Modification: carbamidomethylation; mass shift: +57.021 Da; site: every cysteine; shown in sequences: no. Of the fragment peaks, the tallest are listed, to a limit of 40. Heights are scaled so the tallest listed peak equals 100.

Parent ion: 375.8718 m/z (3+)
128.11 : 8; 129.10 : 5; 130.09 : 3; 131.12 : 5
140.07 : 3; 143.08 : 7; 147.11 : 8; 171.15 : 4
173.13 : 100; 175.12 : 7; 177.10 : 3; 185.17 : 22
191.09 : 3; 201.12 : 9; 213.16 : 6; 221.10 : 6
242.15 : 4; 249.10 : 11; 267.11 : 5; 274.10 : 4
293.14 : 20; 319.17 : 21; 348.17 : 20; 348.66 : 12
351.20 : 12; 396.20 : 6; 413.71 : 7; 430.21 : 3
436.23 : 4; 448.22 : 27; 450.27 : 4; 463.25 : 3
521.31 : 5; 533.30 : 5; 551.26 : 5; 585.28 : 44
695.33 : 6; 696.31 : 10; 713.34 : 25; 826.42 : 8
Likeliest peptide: SIVLQHEGSR (0.99)
PTMs: none
Matched intensity: 79%
Bond coverage: 7 of 9
Source protein: Putative superoxide reductase (KsCSTR_48350, Q1PVQ5)
Residues: 88-97
Order taken from the database: S1-I2, G8-S9
Marked peaks:
m/z 173.13: a2
m/z 585.28: y5
m/z 448.22: y4
m/z 713.34: y6
m/z 185.17: int IV-CO
m/z 319.17: y3
m/z 293.14: y5++
m/z 348.17: y6-H2O++
m/z 348.66: y6-NH3++
m/z 249.10: int HE-H2O
m/z 696.31: y6-NH3
m/z 201.12: b2
m/z 826.42: y7
m/z 413.71: y7++
m/z 175.12: y1
m/z 213.16: int IV
m/z 695.33: y6-H2O
m/z 267.11: int HE
m/z 274.10: int EGS
m/z 242.15: int LQ
m/z 430.21: y4-H2O
m/z 463.25: y8++

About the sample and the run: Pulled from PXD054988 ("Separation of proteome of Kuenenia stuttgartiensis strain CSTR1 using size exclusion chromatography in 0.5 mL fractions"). Sample organism: Candidatus Kuenenia stuttgartensis. Conditions of this sample: run type: fraction series; strain: CSTR1; material: cell extract; extract: size exclusion fraction F18 (0.5 mL); fraction: F18. Peptides were generated by digestion with trypsin. The instrument was Orbitrap Fusion, and the fragmentation method was HCD.